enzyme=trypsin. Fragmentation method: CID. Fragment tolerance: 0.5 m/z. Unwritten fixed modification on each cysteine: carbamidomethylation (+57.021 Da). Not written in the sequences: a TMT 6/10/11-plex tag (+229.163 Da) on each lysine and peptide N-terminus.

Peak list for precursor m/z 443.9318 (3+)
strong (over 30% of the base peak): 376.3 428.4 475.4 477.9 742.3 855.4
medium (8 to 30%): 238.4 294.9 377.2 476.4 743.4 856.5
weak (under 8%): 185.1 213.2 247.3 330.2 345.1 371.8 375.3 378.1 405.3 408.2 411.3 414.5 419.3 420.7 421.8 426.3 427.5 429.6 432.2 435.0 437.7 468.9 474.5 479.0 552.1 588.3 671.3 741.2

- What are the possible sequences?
    YYDALVK (99%)

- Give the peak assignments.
  376.3 [y1], 477.9 [b6 2+], 428.4 [b5 2+], 475.4 [y2], 742.3 [b4], 855.4 [b5], 238.4 [y2 2+], 377.2 [y1 13C], 743.4 [b4 13C], 856.5 [b5 13C], 476.4 [y2 13C], 294.9 [y3 2+], 371.8 [b4 2+], 419.3 [b5-H2O 2+], 671.3 [b3], 468.9 [b6-H2O 2+]